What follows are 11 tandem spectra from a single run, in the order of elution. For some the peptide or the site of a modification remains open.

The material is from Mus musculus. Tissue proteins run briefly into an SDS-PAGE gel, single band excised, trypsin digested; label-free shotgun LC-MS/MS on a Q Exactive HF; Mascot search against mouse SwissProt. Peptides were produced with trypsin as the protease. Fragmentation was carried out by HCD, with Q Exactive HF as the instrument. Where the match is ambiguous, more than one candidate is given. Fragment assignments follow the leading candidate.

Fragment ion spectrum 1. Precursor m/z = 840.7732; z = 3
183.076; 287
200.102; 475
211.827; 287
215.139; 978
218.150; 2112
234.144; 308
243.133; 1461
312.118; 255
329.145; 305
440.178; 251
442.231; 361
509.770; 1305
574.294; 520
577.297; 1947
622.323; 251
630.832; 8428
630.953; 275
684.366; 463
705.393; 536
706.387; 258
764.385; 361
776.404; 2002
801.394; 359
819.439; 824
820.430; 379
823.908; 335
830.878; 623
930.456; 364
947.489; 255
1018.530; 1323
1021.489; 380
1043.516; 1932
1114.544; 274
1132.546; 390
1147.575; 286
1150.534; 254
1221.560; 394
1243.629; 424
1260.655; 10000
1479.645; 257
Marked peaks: no assignments
Candidate: no reliable match

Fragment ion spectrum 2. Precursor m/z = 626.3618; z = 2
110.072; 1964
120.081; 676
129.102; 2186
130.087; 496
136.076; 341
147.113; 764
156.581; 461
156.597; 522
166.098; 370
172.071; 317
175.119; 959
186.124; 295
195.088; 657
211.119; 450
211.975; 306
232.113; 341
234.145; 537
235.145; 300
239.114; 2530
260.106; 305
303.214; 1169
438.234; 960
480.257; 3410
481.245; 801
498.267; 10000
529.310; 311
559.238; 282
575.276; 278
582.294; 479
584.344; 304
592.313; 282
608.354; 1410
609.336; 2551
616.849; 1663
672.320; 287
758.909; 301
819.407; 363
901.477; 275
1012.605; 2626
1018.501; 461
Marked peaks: y1 +K at 147.113 | y9 at 1012.605 | b2 +HT at 239.114 | y1-H2O at 129.102 | y1-NH3 at 130.087 | b8-H2O at 901.477 | a2 at 211.119 | prec-H2O++ at 616.849 | imm H at 110.072
Candidate: HTPVLELEGKK isolated at M+1
Posterior probability: 40%

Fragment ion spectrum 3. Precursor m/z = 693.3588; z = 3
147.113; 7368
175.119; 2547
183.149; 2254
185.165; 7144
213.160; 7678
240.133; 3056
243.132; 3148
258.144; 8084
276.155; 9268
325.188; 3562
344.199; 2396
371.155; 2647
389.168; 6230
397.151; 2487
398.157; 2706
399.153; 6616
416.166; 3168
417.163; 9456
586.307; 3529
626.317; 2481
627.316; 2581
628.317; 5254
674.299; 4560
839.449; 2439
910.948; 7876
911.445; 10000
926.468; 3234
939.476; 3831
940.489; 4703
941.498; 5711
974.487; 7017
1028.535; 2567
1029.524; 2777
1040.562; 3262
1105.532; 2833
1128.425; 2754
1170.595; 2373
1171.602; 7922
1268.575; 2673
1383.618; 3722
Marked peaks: y1 +K at 147.113 | y2 +E at 276.155 | y8 at 974.487 | y9 +M at 1105.532 | y10 +Y at 1268.575 | y11 +D at 1383.618 | y15++ at 910.948 | y2-H2O at 258.144 | int. PLN at 325.188 | y15++ 13C at 911.445
Candidate: KKPLNIDYMGEDQLREK isolated at M+1
Posterior probability: 35%
Not ruled out: KKPLN(+0.98)IDYMGEDQLREK (confidence 30%)
The extra dalton could be deamidation or an isotope peak.

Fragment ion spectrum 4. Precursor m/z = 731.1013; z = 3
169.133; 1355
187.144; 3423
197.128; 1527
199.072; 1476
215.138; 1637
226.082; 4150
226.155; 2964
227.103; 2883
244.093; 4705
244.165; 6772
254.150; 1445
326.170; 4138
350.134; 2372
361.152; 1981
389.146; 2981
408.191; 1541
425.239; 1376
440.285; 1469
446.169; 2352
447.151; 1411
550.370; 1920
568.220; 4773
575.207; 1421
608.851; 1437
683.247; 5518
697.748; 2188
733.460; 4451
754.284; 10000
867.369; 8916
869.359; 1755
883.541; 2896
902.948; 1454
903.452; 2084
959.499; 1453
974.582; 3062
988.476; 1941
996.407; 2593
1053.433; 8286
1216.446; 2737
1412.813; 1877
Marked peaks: y2 +PK at 244.165 | y4 +PV at 440.285 | y7 +PPV at 733.460 | y11++ at 608.851 | y13 +PV at 1412.813 | y19+++ at 697.748 | b2 +VP at 197.128 | b3 +E at 326.170 | b4 +V at 425.239 | y2-H2O at 226.155 | a2 at 169.133 | int. PKKPV at 550.370
Candidate: VPEVPKKPVPEEKPPVPVPK isolated at M+1
Posterior probability: 90%
Formula: C104H172N24O27
Source protein: Titin (Ttn, A2ASS6)

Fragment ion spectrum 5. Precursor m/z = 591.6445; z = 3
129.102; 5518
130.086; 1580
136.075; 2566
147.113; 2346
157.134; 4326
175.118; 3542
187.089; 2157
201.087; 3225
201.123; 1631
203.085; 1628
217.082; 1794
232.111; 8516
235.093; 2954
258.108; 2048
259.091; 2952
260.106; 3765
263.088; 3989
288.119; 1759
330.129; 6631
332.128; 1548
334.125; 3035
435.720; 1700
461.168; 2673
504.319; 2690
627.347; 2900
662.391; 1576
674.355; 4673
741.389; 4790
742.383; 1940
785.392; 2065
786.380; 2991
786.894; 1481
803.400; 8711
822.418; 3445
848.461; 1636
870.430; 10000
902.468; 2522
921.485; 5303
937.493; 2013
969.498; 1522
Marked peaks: no assignments
Candidate: none found

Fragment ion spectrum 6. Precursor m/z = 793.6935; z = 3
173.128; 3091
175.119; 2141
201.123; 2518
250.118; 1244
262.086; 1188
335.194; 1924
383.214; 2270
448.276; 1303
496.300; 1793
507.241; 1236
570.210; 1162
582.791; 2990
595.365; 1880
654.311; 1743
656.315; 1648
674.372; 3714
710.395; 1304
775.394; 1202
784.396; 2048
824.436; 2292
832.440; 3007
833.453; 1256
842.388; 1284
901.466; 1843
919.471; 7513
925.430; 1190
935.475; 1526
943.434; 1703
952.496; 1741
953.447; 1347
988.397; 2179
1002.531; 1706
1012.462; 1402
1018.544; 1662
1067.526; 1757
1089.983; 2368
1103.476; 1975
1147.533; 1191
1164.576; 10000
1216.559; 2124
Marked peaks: y3 +STK at 335.194 | y4 +L at 448.276 | y6 +PE at 674.372 | y8 +GT at 832.440 | y9 +S at 919.471 | y10 +V at 1018.544 | y20++ at 1089.983 | b2 +VT at 201.123 | y9-H2O at 901.466 | a2 at 173.128
Candidate: VTTGDTC(+57.02)TLEC(+57.02)TVSGTPELSTK plus a sodium ion in place of a proton (+21.982 Da), site not determined
Posterior probability: 40%

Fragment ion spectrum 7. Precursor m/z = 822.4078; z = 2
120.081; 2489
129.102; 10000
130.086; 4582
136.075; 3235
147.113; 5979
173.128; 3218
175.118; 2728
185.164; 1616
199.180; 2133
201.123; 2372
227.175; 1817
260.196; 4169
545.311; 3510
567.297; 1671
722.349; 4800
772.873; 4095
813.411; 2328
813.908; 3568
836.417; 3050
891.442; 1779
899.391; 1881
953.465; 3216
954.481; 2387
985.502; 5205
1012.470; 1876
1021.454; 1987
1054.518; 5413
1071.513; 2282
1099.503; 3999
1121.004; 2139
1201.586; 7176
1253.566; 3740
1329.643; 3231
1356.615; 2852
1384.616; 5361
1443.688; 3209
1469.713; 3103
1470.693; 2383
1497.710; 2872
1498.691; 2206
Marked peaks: y1 +K at 147.113 | y2 +I at 260.196 | y5 +PGM at 545.311 | y9 at 953.465 | y10 +T at 1054.518 | y11 +F at 1201.586 | y13 +GA at 1329.643 | y14 +N at 1443.688 | y14++ at 722.349 | y15++ +T at 772.873 | b2 +VT at 201.123 | b9 at 899.391 | b10 +I at 1012.470 | b11 +S at 1099.503 | b13 +PG at 1253.566 | b14 +M at 1384.616 | b15 +I at 1497.710 | y1-H2O at 129.102 | y1-NH3 at 130.086 | a2 at 173.128 | a11 at 1071.513 | a14 at 1356.615 | a15 at 1469.713 | imm F at 120.081
Candidate: VTNGAFTGEISPGMIK plus a sodium ion in place of a proton (+21.982 Da), site not determined
Posterior probability: 90%
Source protein: Triosephosphate isomerase (Tpi1, P17751)

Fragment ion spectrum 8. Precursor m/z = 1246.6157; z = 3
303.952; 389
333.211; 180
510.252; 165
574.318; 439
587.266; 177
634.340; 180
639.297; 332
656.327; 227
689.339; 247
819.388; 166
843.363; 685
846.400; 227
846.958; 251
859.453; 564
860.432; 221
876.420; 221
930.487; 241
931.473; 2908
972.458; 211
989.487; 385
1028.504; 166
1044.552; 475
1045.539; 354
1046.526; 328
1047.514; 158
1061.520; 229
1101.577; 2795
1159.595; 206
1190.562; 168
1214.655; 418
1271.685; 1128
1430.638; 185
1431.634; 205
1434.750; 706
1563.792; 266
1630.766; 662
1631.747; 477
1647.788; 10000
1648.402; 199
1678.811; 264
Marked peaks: y3 +SVK at 333.211 | y6 +TAE at 634.340 | y9 +PAE at 931.473 | y10 +L at 1044.552 | y11 +G at 1101.577 | y12 +I at 1214.655 | y13 +G at 1271.685 | y14 +Y at 1434.750 | y15 +E at 1563.792 | y20++ at 1045.539 | y29-H2O++ at 1631.747
Candidate: VDQLQEGC(+57.02)SYYFRVLAENEYGIGLPAETAESVK isolated at M+2
Posterior probability: 55%
Not ruled out: VDQLQEGC(+57.02)SYYFRVLAEN(+0.98)EYGIGLPAETAESVK isolated at M+1 (confidence 30%)
The extra dalton could be deamidation or an isotope peak.
Source protein: Titin (Ttn, A2ASS6)

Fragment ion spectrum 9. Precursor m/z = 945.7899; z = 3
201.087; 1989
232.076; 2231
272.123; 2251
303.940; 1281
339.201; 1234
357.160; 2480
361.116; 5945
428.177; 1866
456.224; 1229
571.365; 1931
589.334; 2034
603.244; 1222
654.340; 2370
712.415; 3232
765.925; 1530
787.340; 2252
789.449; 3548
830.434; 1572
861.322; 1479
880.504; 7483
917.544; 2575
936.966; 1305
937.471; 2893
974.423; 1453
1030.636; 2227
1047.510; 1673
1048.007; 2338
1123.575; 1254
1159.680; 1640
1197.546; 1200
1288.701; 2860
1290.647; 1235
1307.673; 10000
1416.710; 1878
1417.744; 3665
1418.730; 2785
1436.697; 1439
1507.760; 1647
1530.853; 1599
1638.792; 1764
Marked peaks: y6 at 712.415 | y8 +PA at 880.504 | y12 at 1307.673 | y12++ at 654.340 | y14 +AE at 1507.760 | y15 +M at 1638.792 | y19++ at 1047.510 | b2 +EA at 201.087 | b3 +A at 272.123 | y12-NH3 at 1290.647 | int. QPM at 357.160 | int. EPSN at 428.177 | int. PMQV at 456.224 | y19++ 13C at 1048.007
Candidate: EAALNNQPMQVMAEPSNEPAPALFHK isolated at M+1
Posterior probability: 50%
Not ruled out: EAALNN(+0.98)QPMQVMAEPSNEPAPALFHK (confidence 15%); EAALN(+0.98)NQPMQVMAEPSNEPAPALFHK (confidence 15%)

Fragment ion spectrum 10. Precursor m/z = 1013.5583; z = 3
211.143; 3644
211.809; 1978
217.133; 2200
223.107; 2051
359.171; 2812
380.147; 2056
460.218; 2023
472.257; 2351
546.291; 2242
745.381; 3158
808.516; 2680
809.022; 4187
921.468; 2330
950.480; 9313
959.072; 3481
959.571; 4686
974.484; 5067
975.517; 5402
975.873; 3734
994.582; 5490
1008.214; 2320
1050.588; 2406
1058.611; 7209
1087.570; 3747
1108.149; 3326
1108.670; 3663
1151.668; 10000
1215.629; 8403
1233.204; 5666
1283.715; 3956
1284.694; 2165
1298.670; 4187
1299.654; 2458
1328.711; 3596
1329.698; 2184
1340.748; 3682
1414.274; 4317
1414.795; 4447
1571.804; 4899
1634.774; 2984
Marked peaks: y14++ at 808.516 | y17++ +GED at 959.072 | y18++ +A at 994.582 | y19++ +Q at 1058.611 | y20++ +V at 1108.149 | y21++ +S at 1151.668 | y22++ +Y at 1233.204 | y23++ +T at 1283.715 | y24++ +N at 1340.748 | y25++ +F at 1414.274 | b2 +LP at 211.143 | b4 +FN at 472.257 | int. PFN at 359.171 | int. PFNT at 460.218 | y14++ 13C at 809.022 | y17++ 13C at 959.571
Candidate: LPFNTYSVQAGEDLKIEIPVIGRPRPK isolated at M+1
Posterior probability: 75%
Not ruled out: LPFN(+0.98)TYSVQAGEDLKIEIPVIGRPRPK (confidence 10%)
The extra dalton could be deamidation or an isotope peak.
Source protein: Titin (Ttn, A2ASS6)

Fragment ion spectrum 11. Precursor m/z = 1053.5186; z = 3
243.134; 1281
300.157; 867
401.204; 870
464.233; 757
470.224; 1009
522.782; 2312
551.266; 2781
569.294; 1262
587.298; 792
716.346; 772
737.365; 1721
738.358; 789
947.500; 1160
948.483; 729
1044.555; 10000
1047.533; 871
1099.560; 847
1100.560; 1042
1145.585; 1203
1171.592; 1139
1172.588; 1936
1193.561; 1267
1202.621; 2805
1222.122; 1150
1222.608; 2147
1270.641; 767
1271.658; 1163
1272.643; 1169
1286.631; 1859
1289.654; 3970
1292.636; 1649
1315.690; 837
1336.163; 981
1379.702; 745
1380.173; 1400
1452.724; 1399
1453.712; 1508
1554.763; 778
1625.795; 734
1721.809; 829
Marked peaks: y3 +WMK at 464.233 | y4 +S at 551.266 | y6 +SV at 737.365 | y8 +PI at 947.500 | y9 +P at 1044.555 | y9++ at 522.782 | y10 +T at 1145.585 | y11 +G at 1202.621 | y12 +S at 1289.654 | y13 +Y at 1452.724 | y20++ at 1099.560 | y23++ +TGS at 1222.122 | y24++ +E at 1286.631 | y25++ +V at 1336.163 | y26++ +S at 1379.702 | b3 +LAD at 300.157 | b4 +T at 401.204 | b6 +SV at 587.298 | b7 +E at 716.346 | b12 at 1171.592 | b13 +V at 1270.641 | y12-H2O at 1271.658 | y12-NH3 at 1272.643 | b5-H2O at 470.224 | b6-H2O at 569.294 | prec-H2O+++ at 1047.533
Candidate: LADTSVETGSPIVLEATYSGTPPISVSWMK, carrying a sodium ion in place of a proton (+21.982 Da) at an undetermined site
Posterior probability: 90%
Source protein: Titin (Ttn, A2ASS6)